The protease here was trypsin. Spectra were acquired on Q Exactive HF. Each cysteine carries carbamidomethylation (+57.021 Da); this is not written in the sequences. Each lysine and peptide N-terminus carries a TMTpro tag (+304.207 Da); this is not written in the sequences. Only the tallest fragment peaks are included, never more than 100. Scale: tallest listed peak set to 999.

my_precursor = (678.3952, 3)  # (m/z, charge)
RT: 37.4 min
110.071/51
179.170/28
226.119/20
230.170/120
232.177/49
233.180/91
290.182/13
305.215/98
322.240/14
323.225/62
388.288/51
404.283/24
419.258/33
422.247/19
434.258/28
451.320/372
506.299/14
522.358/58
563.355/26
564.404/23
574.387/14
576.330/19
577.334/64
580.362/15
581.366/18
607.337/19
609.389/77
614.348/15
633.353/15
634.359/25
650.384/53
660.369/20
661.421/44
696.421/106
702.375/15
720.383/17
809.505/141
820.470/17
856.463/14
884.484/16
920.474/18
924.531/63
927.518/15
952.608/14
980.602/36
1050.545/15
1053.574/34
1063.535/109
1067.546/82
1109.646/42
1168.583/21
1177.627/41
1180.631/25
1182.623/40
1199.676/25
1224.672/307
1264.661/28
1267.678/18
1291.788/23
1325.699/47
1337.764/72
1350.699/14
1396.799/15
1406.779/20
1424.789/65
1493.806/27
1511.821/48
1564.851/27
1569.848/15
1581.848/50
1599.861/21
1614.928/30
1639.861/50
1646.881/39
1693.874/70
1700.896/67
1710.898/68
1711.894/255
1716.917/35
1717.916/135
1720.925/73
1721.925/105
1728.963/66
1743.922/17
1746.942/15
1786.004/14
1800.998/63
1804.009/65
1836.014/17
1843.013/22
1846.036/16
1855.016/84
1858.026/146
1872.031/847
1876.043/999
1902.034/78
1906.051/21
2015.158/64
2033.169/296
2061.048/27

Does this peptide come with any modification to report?
No, there is none to report.

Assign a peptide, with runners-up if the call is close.
1. NKEEDLSSAK, 99%

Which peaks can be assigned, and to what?
m/z 305.215: whole tag
m/z 419.258: b1
m/z 451.320: y1
m/z 522.358: y2
m/z 609.389: y3
m/z 696.421: y4
m/z 809.505: y5
m/z 924.531: y6
m/z 952.608: a3
m/z 980.602: b3
m/z 1053.574: y7
m/z 1109.646: b4
m/z 1182.623: y8
m/z 1224.672: b5
m/z 1337.764: b6
m/z 1396.799: a7
m/z 1406.779: b7-H2O
m/z 1424.789: b7
m/z 1493.806: b8-H2O
m/z 1511.821: b8
m/z 1564.851: b9-H2O
m/z 1614.928: y9
m/z 2033.169: precursor

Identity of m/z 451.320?
Peak m/z 451.320 -> y1: the last residue (K), charge 1+.